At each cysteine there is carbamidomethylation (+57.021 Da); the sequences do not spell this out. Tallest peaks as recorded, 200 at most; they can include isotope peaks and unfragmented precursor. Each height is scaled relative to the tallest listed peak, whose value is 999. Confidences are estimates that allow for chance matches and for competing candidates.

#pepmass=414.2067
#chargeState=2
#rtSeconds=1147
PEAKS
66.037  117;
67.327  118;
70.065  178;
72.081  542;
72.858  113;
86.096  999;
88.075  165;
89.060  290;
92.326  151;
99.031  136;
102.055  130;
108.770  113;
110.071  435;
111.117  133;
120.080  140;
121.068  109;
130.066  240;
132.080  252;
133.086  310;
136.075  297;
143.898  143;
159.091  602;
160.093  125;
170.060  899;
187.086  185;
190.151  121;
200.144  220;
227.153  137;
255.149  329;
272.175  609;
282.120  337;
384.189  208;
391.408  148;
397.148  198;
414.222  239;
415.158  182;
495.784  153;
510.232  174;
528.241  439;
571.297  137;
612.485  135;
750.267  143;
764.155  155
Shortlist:
- WISGHDL, probability 0.90
Mods: none
Precursor error: +1.8 ppm
Explained intensity: 38%
Bond coverage: 2 of 6
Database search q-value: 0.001
Measured neutral mass: 826.399 Da
What each peak is: 86.096 [imm. L/I], 110.071 [imm. H], 159.091 [imm. W], 160.093 [imm. W M+1], 272.175 [a2], 282.120 [int. SGH], 384.189 [y3], 397.148 [int. SGHD], 510.232 [y5-H2O], 528.241 [y5]

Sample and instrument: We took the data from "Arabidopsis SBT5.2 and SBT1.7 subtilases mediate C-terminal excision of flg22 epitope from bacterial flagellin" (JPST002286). Sample conditions: organism: Arabidopsis thaliana; strain: Columbia; material: native 2D gel piece of submerged culture medium; genotype: wild type; medium: B5 liquid medium with 1% sucrose; extract: in-gel Lys-C/trypsin digest. Digestion was done with trypsin. Mass spectrometer Q Exactive, fragmentation HCD.